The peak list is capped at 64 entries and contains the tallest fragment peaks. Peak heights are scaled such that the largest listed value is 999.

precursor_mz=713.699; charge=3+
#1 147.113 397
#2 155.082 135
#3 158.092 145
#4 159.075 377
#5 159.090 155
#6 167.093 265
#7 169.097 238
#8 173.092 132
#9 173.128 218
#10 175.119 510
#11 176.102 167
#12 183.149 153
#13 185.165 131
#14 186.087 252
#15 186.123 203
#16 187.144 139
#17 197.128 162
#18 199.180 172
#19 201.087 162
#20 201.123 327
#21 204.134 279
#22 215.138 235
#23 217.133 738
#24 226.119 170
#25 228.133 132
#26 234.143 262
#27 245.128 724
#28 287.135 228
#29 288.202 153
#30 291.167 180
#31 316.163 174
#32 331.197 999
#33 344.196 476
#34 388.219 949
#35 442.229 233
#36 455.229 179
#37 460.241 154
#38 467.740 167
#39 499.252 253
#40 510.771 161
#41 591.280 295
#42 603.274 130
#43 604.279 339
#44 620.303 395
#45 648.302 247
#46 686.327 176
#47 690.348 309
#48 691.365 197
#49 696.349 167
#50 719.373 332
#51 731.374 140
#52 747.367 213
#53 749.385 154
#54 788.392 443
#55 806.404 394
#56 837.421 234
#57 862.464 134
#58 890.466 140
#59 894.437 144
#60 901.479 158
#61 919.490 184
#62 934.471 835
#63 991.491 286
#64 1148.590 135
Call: [Carbamidomethyl]-KFTGEVSLTGQPFVMEPSK, fairly confident, 85% or something else, doubtful, 15%
Elemental formula: C96H151N23O30S
Monoisotopic mass: 2138.0718 Da
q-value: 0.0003
From protein: Elongation factor Ts (tsf, P0A6P3)
Order not fixed by the main ion series: F2-E5, G10-Q11
Marked peaks: 147.113 = y1; 158.092 = b2-H2O(2+); 186.123 = b1; 234.143 = y2; 287.135 = y5-H2O(2+); 316.163 = b2-NH3; 331.197 = y3; 344.196 = int PFV; 442.229 = y4-H2O; 460.241 = y4; 467.740 = y8(2+); 510.771 = b9(2+); 591.280 = y5; 603.274 = b5-NH3; 604.279 = int PFVME; 620.303 = b5; 690.348 = y6; 719.373 = b6; 788.392 = b7-H2O; 806.404 = b7; 837.421 = y7; 901.479 = b8-H2O; 919.490 = b8; 934.471 = y8

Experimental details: Sampled organism(s): Escherichia coli. The protease used was trypsin. Acquisition details: instrument Q Exactive, fragmentation HCD.